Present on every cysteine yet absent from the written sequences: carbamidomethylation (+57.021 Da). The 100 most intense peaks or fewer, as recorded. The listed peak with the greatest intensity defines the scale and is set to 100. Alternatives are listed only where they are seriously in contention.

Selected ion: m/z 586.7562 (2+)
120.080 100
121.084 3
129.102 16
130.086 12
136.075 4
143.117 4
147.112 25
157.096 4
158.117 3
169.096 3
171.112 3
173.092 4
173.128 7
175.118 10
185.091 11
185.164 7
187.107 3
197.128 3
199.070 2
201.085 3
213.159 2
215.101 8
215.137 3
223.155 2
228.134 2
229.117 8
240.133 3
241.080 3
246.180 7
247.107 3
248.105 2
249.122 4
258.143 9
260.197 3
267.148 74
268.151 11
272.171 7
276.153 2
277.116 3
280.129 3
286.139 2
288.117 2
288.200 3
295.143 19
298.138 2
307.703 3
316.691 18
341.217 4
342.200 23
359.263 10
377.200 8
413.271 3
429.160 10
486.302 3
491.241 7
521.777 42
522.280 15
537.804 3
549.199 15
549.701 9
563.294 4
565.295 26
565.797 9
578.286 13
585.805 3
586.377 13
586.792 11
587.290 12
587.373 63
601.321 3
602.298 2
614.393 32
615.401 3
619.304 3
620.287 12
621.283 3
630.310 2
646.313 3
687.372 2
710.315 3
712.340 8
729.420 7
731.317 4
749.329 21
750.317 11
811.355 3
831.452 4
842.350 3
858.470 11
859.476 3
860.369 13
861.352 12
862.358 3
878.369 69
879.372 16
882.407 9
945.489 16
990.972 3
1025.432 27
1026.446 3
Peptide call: FFQ[+0.9840]EENTEK - 99%
Chemical formula: C52H73N11O20 | Matched intensity: 44%
Explained peaks: 120.080 imm F | 121.084 imm F M+1 | 129.102 y1-H2O | 130.086 y1-NH3 | 147.112 y1 | 249.122 int(FQ[+0.9840]-CO) | 258.143 y2-H2O | 267.148 a2 | 268.151 a2 M+1 | 276.153 y2 | 277.116 int(FQ[+0.9840]) | 295.143 b2 | 377.200 y3 | 491.241 y4 | 620.287 y5 | 731.317 y6-H2O | 749.329 y6 | 860.369 y7-H2O | 861.352 y7-NH3 | 862.358 y7-NH3 M+1 | 878.369 y7 | 879.372 y7 M+1 | 1025.432 y8

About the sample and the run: The material is from Homo sapiens. Experimental condition: run type: fraction series; strain: HEK293; material: cells; dose: 1 mg peptide; fraction: 02. Protein digestion was performed with trypsin. Precursors were fragmented using HCD.